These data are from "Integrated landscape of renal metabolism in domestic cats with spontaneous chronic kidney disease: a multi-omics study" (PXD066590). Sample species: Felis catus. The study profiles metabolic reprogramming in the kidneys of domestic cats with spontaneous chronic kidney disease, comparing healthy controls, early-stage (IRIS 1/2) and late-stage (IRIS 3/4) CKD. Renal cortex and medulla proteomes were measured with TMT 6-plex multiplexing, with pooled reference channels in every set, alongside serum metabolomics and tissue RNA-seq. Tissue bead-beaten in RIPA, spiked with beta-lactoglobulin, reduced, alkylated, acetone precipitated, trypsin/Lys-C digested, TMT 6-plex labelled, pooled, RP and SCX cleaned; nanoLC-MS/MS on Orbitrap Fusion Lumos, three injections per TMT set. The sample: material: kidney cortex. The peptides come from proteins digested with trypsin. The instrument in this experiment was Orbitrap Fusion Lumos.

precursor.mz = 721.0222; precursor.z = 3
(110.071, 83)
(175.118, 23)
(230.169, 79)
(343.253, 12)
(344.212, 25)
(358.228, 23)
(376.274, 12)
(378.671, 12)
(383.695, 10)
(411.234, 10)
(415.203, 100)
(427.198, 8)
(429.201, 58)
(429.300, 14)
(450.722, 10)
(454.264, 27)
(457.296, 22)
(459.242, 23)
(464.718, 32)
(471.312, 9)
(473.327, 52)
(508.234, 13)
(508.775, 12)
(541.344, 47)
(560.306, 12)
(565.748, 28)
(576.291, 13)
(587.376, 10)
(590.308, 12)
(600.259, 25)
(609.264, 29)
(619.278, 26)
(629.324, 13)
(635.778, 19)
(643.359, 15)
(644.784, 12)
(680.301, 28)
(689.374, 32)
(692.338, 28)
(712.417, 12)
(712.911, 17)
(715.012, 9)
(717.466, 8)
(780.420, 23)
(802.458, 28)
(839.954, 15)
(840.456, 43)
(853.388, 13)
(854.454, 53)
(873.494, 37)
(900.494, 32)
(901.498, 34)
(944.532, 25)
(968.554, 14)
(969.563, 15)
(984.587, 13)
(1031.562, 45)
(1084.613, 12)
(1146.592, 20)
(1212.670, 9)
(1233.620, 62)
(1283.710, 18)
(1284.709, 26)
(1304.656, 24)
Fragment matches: y1 at 175.118, y4 at 576.291, y5 at 689.374, y6 at 802.458, y7 at 873.494, y8 at 944.532, y9 at 1031.562, y10 at 1146.592, y11 at 1233.620, y12 at 1304.656, b1 at 343.253, b3 at 560.306, b5^2 at 429.201, b6^2 at 464.718, b7^2 at 508.234, b8^2 at 565.748, b9^2 at 609.264, b10^2 at 644.784, b11^2 at 680.301, b9-H2O^2 at 600.259, b10-H2O^2 at 635.778, p-H2O^3 at 715.012, imm(H) at 110.071, cleaved tag at 230.169
Possible peptides:
1. [TMT6plex]-IC[Carbamidomethyl]GC[Carbamidomethyl]HASDSAALLQC[Carbamidomethyl]LR	0.99
Molecular formula: C85[13C]4H150N27[15N]O28S3
Theoretical neutral mass: 2160.0441 Da
Mass error: +0.3 ppm
Bonds covered: 12 of 16
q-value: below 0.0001
Neutral mass: 2160.045 Da
Order not fixed by the main ion series: C2-G3, C4-H5, Q14-L16